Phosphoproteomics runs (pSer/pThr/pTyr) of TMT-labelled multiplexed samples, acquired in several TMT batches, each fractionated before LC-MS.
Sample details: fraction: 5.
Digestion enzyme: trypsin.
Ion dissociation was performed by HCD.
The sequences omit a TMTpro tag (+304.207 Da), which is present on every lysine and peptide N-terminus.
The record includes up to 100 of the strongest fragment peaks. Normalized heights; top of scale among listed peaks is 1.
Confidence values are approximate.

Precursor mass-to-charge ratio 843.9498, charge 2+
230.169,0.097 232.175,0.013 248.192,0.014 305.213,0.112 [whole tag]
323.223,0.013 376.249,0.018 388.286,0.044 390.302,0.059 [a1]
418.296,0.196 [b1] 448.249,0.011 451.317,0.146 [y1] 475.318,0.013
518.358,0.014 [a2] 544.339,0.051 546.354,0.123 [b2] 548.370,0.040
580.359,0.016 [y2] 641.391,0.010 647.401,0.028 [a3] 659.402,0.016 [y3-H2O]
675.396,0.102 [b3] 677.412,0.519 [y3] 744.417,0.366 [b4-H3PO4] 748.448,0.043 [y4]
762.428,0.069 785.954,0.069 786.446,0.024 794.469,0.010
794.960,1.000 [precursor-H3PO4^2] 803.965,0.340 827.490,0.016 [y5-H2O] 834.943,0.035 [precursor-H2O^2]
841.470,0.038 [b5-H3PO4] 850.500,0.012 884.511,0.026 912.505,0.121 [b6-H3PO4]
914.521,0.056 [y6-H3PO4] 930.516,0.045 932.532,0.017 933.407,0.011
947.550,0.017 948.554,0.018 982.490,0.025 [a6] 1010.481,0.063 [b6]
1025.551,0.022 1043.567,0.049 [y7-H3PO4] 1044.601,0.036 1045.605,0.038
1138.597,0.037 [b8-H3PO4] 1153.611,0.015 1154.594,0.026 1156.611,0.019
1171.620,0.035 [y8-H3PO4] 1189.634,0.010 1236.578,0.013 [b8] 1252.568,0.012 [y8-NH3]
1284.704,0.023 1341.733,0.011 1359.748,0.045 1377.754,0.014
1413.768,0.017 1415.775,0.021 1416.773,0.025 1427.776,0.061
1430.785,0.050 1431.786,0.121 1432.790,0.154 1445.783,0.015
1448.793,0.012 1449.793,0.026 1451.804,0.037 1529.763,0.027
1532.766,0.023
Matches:
* LQES(ph)PAPEK (0.55)